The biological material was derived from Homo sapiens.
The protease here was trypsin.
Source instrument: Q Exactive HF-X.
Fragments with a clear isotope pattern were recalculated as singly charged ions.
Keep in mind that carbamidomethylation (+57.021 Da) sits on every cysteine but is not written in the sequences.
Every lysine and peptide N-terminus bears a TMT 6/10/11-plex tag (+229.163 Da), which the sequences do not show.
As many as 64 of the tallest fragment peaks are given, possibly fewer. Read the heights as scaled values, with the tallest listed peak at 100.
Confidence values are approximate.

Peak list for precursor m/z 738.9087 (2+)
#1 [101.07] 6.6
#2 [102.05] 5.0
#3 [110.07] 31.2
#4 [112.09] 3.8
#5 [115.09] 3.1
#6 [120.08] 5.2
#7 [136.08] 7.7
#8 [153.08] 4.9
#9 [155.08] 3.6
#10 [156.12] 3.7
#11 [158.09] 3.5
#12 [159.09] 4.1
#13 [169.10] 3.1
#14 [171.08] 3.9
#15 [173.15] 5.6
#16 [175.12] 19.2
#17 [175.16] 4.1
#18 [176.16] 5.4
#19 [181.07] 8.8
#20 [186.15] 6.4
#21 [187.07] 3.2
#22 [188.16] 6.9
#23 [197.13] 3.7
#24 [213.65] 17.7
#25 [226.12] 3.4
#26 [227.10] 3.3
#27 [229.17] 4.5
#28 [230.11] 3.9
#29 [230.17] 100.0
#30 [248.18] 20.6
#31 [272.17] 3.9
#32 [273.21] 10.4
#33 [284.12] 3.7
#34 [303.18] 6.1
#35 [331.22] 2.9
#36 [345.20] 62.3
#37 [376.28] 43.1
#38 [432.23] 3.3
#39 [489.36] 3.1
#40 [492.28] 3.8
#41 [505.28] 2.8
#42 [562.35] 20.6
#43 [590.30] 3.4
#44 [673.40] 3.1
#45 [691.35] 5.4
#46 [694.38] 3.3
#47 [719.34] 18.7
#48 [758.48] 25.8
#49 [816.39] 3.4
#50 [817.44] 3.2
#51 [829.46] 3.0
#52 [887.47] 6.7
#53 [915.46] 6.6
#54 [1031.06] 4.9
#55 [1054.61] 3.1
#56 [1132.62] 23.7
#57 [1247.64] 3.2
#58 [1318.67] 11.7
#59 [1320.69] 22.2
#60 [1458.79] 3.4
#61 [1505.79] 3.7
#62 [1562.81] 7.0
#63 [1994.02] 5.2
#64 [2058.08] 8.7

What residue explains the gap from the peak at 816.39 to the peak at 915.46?
With a residue mass of 99.07, valine (V) matches the gap of 99.07.

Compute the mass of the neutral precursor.
M = (m/z − 1.00728) × 2 = 1475.803 Da.

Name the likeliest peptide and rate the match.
{"N[Deamidated]STGEPVWK": "99%"}

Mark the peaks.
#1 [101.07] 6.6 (n/a)
#2 [102.05] 5.0 (imm E)
#3 [110.07] 31.2 (n/a)
#4 [112.09] 3.8 (n/a)
#5 [115.09] 3.1 (n/a)
#6 [120.08] 5.2 (n/a)
#7 [136.08] 7.7 (n/a)
#8 [153.08] 4.9 (n/a)
#9 [155.08] 3.6 (n/a)
#10 [156.12] 3.7 (n/a)
#11 [158.09] 3.5 (n/a)
#12 [159.09] 4.1 (imm W)
#13 [169.10] 3.1 (n/a)
#14 [171.08] 3.9 (n/a)
#15 [173.15] 5.6 (n/a)
#16 [175.12] 19.2 (n/a)
#17 [175.16] 4.1 (n/a)
#18 [176.16] 5.4 (n/a)
#19 [181.07] 8.8 (n/a)
#20 [186.15] 6.4 (n/a)
#21 [187.07] 3.2 (n/a)
#22 [188.16] 6.9 (n/a)
#23 [197.13] 3.7 (n/a)
#24 [213.65] 17.7 (n/a)
#25 [226.12] 3.4 (n/a)
#26 [227.10] 3.3 (n/a)
#27 [229.17] 4.5 (n/a)
#28 [230.11] 3.9 (n/a)
#29 [230.17] 100.0 (whole tag)
#30 [248.18] 20.6 (n/a)
#31 [272.17] 3.9 (n/a)
#32 [273.21] 10.4 (n/a)
#33 [284.12] 3.7 (GEP internal)
#34 [303.18] 6.1 (n/a)
#35 [331.22] 2.9 (n/a)
#36 [345.20] 62.3 (b1)
#37 [376.28] 43.1 (y1)
#38 [432.23] 3.3 (b2)
#39 [489.36] 3.1 (n/a)
#40 [492.28] 3.8 (n/a)
#41 [505.28] 2.8 (a3)
#42 [562.35] 20.6 (y2)
#43 [590.30] 3.4 (b4)
#44 [673.40] 3.1 (n/a)
#45 [691.35] 5.4 (a5)
#46 [694.38] 3.3 (n/a)
#47 [719.34] 18.7 (b5)
#48 [758.48] 25.8 (y4)
#49 [816.39] 3.4 (b6)
#50 [817.44] 3.2 (n/a)
#51 [829.46] 3.0 (n/a)
#52 [887.47] 6.7 (a7)
#53 [915.46] 6.6 (b7)
#54 [1031.06] 4.9 (n/a)
#55 [1054.61] 3.1 (n/a)
#56 [1132.62] 23.7 (y8)
#57 [1247.64] 3.2 (n/a)
#58 [1318.67] 11.7 (n/a)
#59 [1320.69] 22.2 (n/a)
#60 [1458.79] 3.4 (n/a)
#61 [1505.79] 3.7 (n/a)
#62 [1562.81] 7.0 (n/a)
#63 [1994.02] 5.2 (n/a)
#64 [2058.08] 8.7 (n/a)

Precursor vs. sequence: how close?
The m/z should be 738.9086 in theory, so the error is +0.2 ppm.

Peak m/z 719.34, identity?
The signal at m/z 719.34 corresponds to b5, namely the first 5 residues (NSTGE), charge 1+.

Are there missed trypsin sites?
No, none.

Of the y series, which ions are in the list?
y1, y2, y4 and y8.